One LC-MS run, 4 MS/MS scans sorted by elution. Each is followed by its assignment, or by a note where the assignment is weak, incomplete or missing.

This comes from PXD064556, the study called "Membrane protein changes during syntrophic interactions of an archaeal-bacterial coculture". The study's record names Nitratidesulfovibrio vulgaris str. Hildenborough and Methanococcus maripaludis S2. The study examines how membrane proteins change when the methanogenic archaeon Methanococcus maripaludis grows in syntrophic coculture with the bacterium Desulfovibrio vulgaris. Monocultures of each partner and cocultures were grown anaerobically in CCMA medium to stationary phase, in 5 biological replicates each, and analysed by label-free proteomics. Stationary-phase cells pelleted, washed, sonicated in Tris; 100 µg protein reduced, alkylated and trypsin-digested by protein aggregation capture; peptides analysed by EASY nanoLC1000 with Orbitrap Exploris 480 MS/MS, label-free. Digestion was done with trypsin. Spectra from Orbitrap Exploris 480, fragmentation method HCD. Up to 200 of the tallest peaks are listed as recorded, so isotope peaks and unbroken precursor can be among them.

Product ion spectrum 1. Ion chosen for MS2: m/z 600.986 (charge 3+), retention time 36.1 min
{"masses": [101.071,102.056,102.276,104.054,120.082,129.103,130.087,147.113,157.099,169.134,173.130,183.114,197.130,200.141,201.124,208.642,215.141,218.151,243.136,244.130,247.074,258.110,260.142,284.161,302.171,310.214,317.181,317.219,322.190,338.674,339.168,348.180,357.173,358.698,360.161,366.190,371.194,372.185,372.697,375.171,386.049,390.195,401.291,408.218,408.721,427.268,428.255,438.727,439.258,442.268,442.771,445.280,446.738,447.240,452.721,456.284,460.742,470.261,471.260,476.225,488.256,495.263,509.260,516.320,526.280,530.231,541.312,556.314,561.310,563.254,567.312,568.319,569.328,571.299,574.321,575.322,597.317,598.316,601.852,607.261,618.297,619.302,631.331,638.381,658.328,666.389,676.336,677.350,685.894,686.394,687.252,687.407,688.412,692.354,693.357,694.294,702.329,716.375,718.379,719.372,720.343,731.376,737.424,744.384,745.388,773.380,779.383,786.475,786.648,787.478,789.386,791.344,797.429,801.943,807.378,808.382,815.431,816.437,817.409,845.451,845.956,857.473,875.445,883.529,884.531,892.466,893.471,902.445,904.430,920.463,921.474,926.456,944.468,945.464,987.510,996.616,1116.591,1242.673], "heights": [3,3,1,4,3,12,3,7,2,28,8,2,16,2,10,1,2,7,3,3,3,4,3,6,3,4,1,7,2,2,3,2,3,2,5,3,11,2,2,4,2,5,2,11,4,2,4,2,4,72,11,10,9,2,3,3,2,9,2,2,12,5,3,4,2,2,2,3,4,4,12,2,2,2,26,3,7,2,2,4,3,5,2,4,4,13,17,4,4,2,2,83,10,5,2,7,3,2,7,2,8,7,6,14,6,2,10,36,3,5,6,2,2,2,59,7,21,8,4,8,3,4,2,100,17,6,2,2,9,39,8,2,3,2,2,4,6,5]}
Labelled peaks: 401.29 is y3 | 516.32 is y4 | 718.38 is y6 | 815.43 is y7 | 408.22 is y7^2 | 944.47 is y8 | 322.19 is b3 | 597.32 is b5 | 744.38 is b6 | 372.70 is b6^2 | 857.47 is b7 | 797.43 is y7-18 | 926.46 is y8-18 | 658.33 is y11-17^2 | 731.38 is y12-18^2 | 101.07 is imm(Q) | 102.06 is imm(E) | 120.08 is imm(F) | 408.72 is y7^2 isotope | 598.32 is b5 isotope | 745.39 is b6 isotope | 816.44 is y7 isotope | 945.46 is y8 isotope
Top candidate: AIHFQFIEPSDDLLR
Estimated confidence: probable
Another precursor seems to contribute: ISTMKDMLPVLEQVAK, charge 3, m/z 601.67; its peaks: 147.11 is y1 | 201.12 is b2 | 218.15 is y2 | 302.17 is b3 | 317.22 is y3 | 445.28 is y4 | 561.31 is b5 | 574.32 is y5 | 676.34 is b6 | 687.41 is y6 | 786.48 is y7 | 807.38 is b7 | 883.53 is y8 | 920.46 is b8 | 996.62 is y9 | 1116.59 is b10

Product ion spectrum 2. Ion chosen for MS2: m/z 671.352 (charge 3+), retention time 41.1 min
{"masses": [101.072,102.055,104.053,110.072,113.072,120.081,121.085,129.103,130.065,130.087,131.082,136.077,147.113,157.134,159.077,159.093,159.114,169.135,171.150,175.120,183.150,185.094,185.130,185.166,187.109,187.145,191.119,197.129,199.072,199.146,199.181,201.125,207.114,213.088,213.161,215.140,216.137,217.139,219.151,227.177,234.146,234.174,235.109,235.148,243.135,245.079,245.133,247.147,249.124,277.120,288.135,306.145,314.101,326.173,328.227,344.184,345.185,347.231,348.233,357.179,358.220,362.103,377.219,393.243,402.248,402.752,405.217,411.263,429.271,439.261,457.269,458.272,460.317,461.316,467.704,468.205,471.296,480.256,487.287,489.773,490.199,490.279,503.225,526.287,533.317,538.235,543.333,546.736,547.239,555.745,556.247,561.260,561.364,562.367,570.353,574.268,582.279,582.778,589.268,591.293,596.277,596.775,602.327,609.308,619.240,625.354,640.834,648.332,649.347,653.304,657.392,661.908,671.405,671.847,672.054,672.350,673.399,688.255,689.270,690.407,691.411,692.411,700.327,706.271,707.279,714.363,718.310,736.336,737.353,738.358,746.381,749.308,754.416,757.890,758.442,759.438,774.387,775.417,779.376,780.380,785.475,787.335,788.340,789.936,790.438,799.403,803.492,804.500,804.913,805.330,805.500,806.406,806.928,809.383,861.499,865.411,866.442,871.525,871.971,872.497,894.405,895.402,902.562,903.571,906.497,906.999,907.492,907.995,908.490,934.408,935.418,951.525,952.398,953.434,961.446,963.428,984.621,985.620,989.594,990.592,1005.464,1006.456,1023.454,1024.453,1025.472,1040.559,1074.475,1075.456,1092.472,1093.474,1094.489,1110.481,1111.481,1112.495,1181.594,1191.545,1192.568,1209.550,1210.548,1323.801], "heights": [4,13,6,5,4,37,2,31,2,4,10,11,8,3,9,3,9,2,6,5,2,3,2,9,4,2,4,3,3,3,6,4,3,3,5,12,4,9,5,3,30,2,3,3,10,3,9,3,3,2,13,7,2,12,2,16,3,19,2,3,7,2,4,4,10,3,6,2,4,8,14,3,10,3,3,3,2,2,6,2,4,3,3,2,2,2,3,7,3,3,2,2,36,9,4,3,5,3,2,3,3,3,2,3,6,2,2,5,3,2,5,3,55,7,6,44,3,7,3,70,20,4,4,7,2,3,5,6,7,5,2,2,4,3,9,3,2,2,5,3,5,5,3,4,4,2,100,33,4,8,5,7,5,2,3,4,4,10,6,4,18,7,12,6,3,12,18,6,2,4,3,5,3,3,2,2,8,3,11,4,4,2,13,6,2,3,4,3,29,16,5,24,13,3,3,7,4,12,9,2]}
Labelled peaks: 147.11 is y1 | 234.15 is y2 | 347.23 is y3 | 460.32 is y4 | 561.36 is y5 | 690.41 is y6 | 803.49 is y7 | 402.25 is y7^2 | 902.56 is y8 | 989.59 is y9 | 159.08 is b2 | 306.15 is b3 | 405.22 is b4 | 533.32 is b5 | 648.33 is b6 | 779.38 is b7 | 894.41 is b8 | 1023.45 is b9 | 1110.48 is b10 | 555.75 is b10^2 | 1209.55 is b11 | 129.10 is y1-18 | 130.09 is y1-17 | 216.14 is y2-18 | 785.48 is y7-18 | 393.24 is y7-18^2 | 288.14 is b3-18 | 503.23 is b9-18^2 | 1092.47 is b10-18 | 546.74 is b10-18^2 | 1191.55 is b11-18 | 596.28 is b11-18^2 | 653.30 is b12-17^2 | 131.08 is a2 | 377.22 is a4 | 159.11 is internal-SV-28 | 185.17 is internal-VI-28 | 187.11 is internal-SV | 187.15 is internal-TL-28 | 197.13 is internal-TL-18 | 199.18 is internal-LI-28 | 201.13 is internal-IS | 213.16 is internal-VI | 215.14 is internal-TL | 219.15 is internal-FV-28 | 227.18 is internal-LI | 243.14 is internal-IE | 245.08 is internal-DE | 247.15 is internal-FV | 249.12 is internal-TF | 326.17 is internal-IET-18 | 328.23 is internal-TLI | 344.18 is internal-IET | 362.10 is internal-DMD | 457.27 is internal-IETL | 490.20 is internal-KDMD | 102.06 is imm(E) | 104.05 is imm(M) | 120.08 is imm(F) | 121.09 is imm(F) isotope | 235.15 is y2 isotope | 345.19 is internal-IET isotope | 348.23 is y3 isotope | 402.75 is y7^2 isotope | 458.27 is internal-IETL isotope | 461.32 is y4 isotope | 547.24 is b10-18^2 isotope | 556.25 is b10^2 isotope | 562.37 is y5 isotope | 596.78 is b11-18^2 isotope | 691.41 is y6 isotope | 692.41 is y6 2nd isotope | 780.38 is b7 isotope | 804.50 is y7 isotope | 805.50 is y7 2nd isotope | 895.40 is b8 isotope | 903.57 is y8 isotope | 990.59 is y9 isotope | 1024.45 is b9 isotope | 1093.47 is b10-18 isotope | 1111.48 is b10 isotope | 1210.55 is b11 isotope
Top candidate: GTFVKDMDESVIETLISK
Estimated confidence: possible
Other possibilities: GTFVKDMDESVIETLLSK - possible
Leucine and isoleucine cannot be told apart here.

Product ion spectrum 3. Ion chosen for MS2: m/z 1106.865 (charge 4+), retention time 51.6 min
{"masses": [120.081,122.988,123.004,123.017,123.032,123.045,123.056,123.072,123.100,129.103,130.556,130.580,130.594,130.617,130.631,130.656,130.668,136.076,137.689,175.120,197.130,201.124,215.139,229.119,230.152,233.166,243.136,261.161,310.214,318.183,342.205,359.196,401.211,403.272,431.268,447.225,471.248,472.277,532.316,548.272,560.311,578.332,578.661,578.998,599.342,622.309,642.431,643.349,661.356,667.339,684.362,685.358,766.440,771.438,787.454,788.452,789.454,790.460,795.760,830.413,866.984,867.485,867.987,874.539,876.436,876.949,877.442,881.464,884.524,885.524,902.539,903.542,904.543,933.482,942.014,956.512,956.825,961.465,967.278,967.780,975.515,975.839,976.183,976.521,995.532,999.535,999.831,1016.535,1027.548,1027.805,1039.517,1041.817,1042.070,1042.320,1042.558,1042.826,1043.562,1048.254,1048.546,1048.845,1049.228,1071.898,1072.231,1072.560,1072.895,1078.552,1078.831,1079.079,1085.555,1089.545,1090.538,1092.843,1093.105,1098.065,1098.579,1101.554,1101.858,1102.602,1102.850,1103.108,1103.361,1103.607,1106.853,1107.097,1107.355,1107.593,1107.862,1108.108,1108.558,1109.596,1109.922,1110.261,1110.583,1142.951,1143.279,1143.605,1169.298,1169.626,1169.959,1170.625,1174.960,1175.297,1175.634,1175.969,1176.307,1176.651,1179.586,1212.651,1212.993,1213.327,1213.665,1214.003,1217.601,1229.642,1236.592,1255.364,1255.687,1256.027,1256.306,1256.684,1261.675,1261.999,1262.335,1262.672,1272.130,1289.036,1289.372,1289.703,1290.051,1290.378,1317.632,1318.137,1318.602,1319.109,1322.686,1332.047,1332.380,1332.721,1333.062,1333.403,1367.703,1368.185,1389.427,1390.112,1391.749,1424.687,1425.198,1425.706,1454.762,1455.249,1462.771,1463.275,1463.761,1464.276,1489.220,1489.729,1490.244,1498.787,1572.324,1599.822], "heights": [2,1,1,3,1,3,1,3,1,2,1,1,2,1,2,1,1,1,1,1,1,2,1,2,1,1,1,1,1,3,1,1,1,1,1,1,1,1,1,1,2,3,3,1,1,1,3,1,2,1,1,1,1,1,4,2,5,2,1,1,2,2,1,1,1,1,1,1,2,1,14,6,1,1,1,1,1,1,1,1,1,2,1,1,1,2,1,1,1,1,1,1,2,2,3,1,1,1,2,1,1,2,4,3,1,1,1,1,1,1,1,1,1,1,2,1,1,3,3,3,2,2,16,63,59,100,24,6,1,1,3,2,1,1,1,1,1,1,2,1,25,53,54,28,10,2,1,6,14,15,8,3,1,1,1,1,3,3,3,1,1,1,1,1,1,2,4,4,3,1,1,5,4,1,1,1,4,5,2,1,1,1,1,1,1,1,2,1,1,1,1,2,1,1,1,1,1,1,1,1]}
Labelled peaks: 175.12 is y1 | 642.43 is y6 | 866.98 is y15^2 | 578.33 is y15^3 | 956.51 is y24^3 | 1462.77 is y25^2 | 975.52 is y25^3 | 1071.90 is y28^3 | 1109.60 is y29^3 | 1174.96 is y31^3 | 1212.65 is y32^3 | 1255.36 is y33^3 | 1289.04 is y34^3 | 1332.05 is y35^3 | 1041.82 is y37^4 | 261.16 is b2 | 318.18 is b3 | 431.27 is b4 | 560.31 is b5 | 661.36 is b6 | 789.45 is b7 | 902.54 is b8 | 1102.60 is b20^2 | 1109.92 is b29^3 | 1261.68 is b33^3 | 643.35 is b6-18 | 771.44 is b7-18 | 884.52 is b8-18 | 233.17 is a2 | 403.27 is a4 | 532.32 is a5 | 874.54 is a8 | 1106.85 is precursor^4 | 197.13 is internal-PV | 215.14 is internal-IE-28 | 230.15 is internal-TK | 243.14 is internal-IE | 310.21 is internal-LPV | 359.20 is internal-ETK | 447.23 is internal-FGIE | 472.28 is internal-IETK | 120.08 is imm(F) | 136.08 is imm(Y) | 790.46 is b7 isotope | 867.49 is y15^2 isotope | 867.99 is y15^2 2nd isotope | 885.52 is b8-18 isotope | 903.54 is b8 isotope | 904.54 is b8 2nd isotope | 1042.07 is y37^4 isotope | 1042.32 is y37^4 2nd isotope | 1072.23 is y28^3 isotope | 1072.56 is y28^3 2nd isotope | 1072.90 is y28^3 3rd isotope | 1103.11 is b20^2 isotope | 1103.61 is b20^2 2nd isotope | 1107.10 is precursor^4 isotope | 1107.36 is precursor^4 2nd isotope | 1110.26 is b29^3 isotope | 1175.30 is y31^3 isotope | 1175.63 is y31^3 2nd isotope | 1175.97 is y31^3 3rd isotope | 1212.99 is y32^3 isotope | 1213.33 is y32^3 2nd isotope | 1213.67 is y32^3 3rd isotope | 1262.00 is b33^3 isotope | 1262.34 is b33^3 2nd isotope | 1262.67 is b33^3 3rd isotope | 1289.37 is y34^3 isotope | 1289.70 is y34^3 2nd isotope | 1332.38 is y35^3 isotope | 1332.72 is y35^3 2nd isotope | 1333.06 is y35^3 3rd isotope | 1463.28 is y25^2 isotope
Top candidate: LFGIETKLPVIAFAGPEQEYFLIDRNFAFSRPDLLIAGR
Estimated confidence: probable
Another precursor seems to contribute: DILENVYDNFTEIGGKDEYSIDPSMLIAR, charge 3, m/z 1106.54; its peaks: 229.12 is b2 | 342.21 is b3 | 471.25 is b4 | 684.36 is b6 | 787.45 is y7

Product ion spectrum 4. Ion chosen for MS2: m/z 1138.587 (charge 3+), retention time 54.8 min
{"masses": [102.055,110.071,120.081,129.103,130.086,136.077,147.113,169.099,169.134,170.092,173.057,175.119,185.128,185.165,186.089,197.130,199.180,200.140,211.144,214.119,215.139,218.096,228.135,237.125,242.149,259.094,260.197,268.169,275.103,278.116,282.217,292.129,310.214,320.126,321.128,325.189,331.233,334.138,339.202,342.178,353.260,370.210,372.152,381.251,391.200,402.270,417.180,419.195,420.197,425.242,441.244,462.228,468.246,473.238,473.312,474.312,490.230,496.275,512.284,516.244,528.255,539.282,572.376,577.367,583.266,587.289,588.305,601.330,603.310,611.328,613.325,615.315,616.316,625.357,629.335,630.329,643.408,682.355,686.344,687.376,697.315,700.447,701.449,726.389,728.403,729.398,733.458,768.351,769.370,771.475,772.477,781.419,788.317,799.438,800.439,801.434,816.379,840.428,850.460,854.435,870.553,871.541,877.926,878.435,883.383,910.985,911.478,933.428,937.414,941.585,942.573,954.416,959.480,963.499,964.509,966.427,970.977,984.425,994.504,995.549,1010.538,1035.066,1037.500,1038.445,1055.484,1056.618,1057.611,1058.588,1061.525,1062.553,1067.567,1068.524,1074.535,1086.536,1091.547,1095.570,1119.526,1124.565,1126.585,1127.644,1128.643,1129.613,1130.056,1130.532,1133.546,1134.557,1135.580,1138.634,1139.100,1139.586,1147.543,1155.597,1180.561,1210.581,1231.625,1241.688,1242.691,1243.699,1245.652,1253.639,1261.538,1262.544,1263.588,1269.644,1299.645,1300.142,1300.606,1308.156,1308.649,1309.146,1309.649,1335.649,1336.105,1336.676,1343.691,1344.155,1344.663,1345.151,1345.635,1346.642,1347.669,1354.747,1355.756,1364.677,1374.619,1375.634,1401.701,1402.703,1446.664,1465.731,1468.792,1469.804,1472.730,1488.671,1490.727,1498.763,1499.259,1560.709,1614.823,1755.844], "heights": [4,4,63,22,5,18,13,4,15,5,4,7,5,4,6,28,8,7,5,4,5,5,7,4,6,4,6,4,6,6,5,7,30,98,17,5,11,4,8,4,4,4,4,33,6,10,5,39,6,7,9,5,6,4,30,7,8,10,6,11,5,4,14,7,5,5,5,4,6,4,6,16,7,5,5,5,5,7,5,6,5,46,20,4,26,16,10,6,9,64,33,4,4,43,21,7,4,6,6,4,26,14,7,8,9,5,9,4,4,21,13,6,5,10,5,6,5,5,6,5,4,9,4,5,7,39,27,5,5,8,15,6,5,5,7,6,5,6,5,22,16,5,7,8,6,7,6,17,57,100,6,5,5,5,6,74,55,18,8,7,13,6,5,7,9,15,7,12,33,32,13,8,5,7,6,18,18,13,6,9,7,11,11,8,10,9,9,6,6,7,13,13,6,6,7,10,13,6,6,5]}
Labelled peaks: 147.11 is y1 | 260.20 is y2 | 331.23 is y3 | 402.27 is y4 | 473.31 is y5 | 572.38 is y6 | 643.41 is y7 | 700.45 is y8 | 771.48 is y9 | 870.55 is y10 | 941.59 is y11 | 1056.62 is y12 | 1127.64 is y13 | 1241.69 is y14 | 1354.75 is y15 | 1468.79 is y16 | 1074.54 is y22^2 | 1308.16 is y27^2 | 1343.69 is y28^2 | 173.06 is b2 | 320.13 is b3 | 419.20 is b4 | 516.24 is b5 | 615.32 is b6 | 728.40 is b7 | 799.44 is b8 | 995.55 is b10 | 129.10 is y1-18 | 130.09 is y1-17 | 726.39 is y16-17^2 | 1614.82 is y17-17 | 1299.65 is y27-17^2 | 781.42 is b8-18 | 292.13 is a3 | 391.20 is a4 | 169.10 is internal-AP | 169.13 is internal-VP-28 | 185.13 is internal-IA | 186.09 is internal-NA | 197.13 is internal-VP | 200.14 is internal-NI-28 | 214.12 is internal-AAA | 228.14 is internal-NI | 242.15 is internal-AVA | 268.17 is internal-APV | 278.12 is internal-YN | 310.21 is internal-PVI | 325.19 is internal-APVG | 342.18 is internal-NIN | 372.15 is internal-NADA | 381.25 is internal-PVIA | 468.25 is internal-PVGVD | 102.06 is imm(E) | 120.08 is imm(F) | 136.08 is imm(Y) | 321.13 is b3 isotope | 420.20 is b4 isotope | 474.31 is y5 isotope | 616.32 is b6 isotope | 701.45 is y8 isotope | 772.48 is y9 isotope | 800.44 is b8 isotope | 1128.64 is y13 isotope | 1242.69 is y14 isotope | 1243.70 is y14 2nd isotope | 1300.14 is y27-17^2 isotope | 1308.65 is y27^2 isotope | 1309.15 is y27^2 2nd isotope | 1309.65 is y27^2 3rd isotope | 1355.76 is y15 isotope | 1469.80 is y16 isotope
Top candidate: DGFVPVIAPVGVDDNGETYNINADAVAGAVAAALK
Estimated confidence: confident